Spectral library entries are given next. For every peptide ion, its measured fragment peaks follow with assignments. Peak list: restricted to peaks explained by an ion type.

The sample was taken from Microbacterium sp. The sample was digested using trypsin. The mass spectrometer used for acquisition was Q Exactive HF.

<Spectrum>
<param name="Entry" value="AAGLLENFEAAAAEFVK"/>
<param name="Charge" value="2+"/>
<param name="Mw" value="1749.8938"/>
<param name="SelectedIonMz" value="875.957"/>
<ions>
<p mz="200.103" intensity="100" assignment="b3"/>
<p mz="935.484" intensity="92" assignment="y9"/>
<p mz="285.193" intensity="75" assignment="a4"/>
<p mz="313.188" intensity="68" assignment="b4"/>
<p mz="1325.630" intensity="65" assignment="y12"/>
<p mz="1196.599" intensity="61" assignment="y11"/>
<p mz="242.151" intensity="31" assignment="internal AGL"/>
<p mz="1082.553" intensity="26" assignment="y10"/>
<p mz="806.441" intensity="25" assignment="y8"/>
<p mz="143.082" intensity="24" assignment="b2"/>
<p mz="1438.723" intensity="23" assignment="y13"/>
<p mz="129.104" intensity="18" assignment="y1-18"/>
</ions>
</Spectrum>
Confidence: confident

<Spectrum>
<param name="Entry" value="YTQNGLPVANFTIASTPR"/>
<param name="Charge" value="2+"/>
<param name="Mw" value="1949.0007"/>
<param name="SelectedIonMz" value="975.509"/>
<ions>
<p mz="1274.692" intensity="100" assignment="y12 13C"/>
<p mz="1273.691" intensity="66" assignment="y12"/>
<p mz="136.076" intensity="10" assignment="Y immonium"/>
<p mz="1078.574" intensity="9" assignment="y10 13C"/>
<p mz="1077.570" intensity="9" assignment="y10"/>
<p mz="285.155" intensity="8" assignment="internal NGL"/>
<p mz="531.290" intensity="6" assignment="y5"/>
<p mz="300.131" intensity="5" assignment="internal QNG"/>
<p mz="272.171" intensity="5" assignment="y2"/>
<p mz="1006.528" intensity="5" assignment="y9"/>
<p mz="659.316" intensity="4" assignment="b6-18"/>
<p mz="243.109" intensity="4" assignment="internal QN"/>
<p mz="1443.781" intensity="4" assignment="y14"/>
<p mz="564.239" intensity="4" assignment="b5"/>
<p mz="1256.671" intensity="4" assignment="y12-17"/>
<p mz="745.424" intensity="4" assignment="y7"/>
<p mz="375.166" intensity="3" assignment="b3-18"/>
<p mz="265.119" intensity="3" assignment="b2"/>
<p mz="1177.644" intensity="3" assignment="y11 13C"/>
<p mz="547.217" intensity="3" assignment="b5-17"/>
<p mz="247.108" intensity="3" assignment="b2-18"/>
<p mz="892.486" intensity="3" assignment="y8"/>
<p mz="172.072" intensity="3" assignment="internal NG"/>
<p mz="1557.838" intensity="2" assignment="y15"/>
<p mz="169.134" intensity="2" assignment="internal PV-28"/>
<p mz="373.219" intensity="2" assignment="y3"/>
<p mz="460.251" intensity="2" assignment="y4"/>
<p mz="514.254" intensity="2" assignment="y5-17"/>
<p mz="230.114" intensity="2" assignment="internal TQ"/>
<p mz="1176.638" intensity="2" assignment="y11"/>
<p mz="197.130" intensity="2" assignment="internal PV"/>
<p mz="237.124" intensity="1" assignment="a2"/>
<p mz="175.119" intensity="1" assignment="y1"/>
<p mz="393.178" intensity="1" assignment="b3"/>
<p mz="1386.763" intensity="1" assignment="y13"/>
</ions>
</Spectrum>
Confidence: confident

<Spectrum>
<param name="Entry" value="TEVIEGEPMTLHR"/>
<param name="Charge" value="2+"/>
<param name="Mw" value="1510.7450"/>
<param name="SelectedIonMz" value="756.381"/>
<ions>
<p mz="231.097" intensity="100" assignment="b2"/>
<p mz="330.167" intensity="47" assignment="b3"/>
<p mz="203.103" intensity="34" assignment="a2"/>
<p mz="754.402" intensity="18" assignment="y6"/>
<p mz="175.119" intensity="16" assignment="y1"/>
<p mz="940.464" intensity="13" assignment="y8"/>
<p mz="1069.503" intensity="10" assignment="y9"/>
</ions>
</Spectrum>
Confidence: confident